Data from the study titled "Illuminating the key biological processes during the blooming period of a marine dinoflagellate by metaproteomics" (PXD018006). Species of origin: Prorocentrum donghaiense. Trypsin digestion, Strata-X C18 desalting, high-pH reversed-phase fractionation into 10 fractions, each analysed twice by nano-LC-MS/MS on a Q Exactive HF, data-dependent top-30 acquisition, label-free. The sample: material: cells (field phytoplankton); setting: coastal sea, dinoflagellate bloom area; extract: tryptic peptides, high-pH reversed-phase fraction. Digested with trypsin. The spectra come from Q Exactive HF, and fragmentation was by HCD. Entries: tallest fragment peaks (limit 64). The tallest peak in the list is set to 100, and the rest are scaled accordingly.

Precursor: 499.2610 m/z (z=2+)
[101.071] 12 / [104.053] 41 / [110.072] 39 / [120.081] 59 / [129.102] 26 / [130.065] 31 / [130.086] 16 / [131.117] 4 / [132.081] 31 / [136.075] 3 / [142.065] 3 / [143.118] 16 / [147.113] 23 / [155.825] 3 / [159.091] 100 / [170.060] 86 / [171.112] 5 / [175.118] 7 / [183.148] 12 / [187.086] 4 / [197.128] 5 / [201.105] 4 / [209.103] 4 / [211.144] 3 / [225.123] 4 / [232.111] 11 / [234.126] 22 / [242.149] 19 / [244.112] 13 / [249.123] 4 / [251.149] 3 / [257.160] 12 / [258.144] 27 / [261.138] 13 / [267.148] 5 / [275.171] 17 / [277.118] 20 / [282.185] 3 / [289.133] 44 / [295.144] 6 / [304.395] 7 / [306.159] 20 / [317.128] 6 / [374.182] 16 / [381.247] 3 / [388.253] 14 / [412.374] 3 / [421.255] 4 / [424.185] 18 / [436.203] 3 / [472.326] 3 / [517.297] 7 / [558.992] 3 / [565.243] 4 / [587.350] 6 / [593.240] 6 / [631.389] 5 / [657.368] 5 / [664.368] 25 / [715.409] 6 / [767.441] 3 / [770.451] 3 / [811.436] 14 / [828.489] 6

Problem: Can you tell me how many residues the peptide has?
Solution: The peptide has 7 residues.

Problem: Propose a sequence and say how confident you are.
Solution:
* WFFEIQK: very high, 99%

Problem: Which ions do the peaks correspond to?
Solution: {"y1+": 147.113, "y2+": 275.171, "y3+": 388.253, "y4+": 517.297, "y5+": 664.368, "y6+": 811.436, "y1-H2O+": 129.102, "y1-NH3+": 130.086, "y2-H2O+": 257.160, "y2-NH3+": 258.144, "a2+": 306.159, "internal FFE": 424.185, "Q immonium": 101.071, "F immonium": 120.081, "W immonium": 159.091}

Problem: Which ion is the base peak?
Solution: m/z: 159.091 | Ion: W immonium | Description: the immonium ion of tryptophan

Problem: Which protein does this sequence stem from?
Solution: Dynamin-type G domain-containing protein (PCOR1329_LOCUS71379, A0ABN9X1G9, Prorocentrum cordatum), residues 471 to 477.

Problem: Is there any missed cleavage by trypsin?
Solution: Zero missed sites.

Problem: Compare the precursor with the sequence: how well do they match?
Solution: Taking 499.2607 as the calculated m/z, the error equals +0.5 ppm.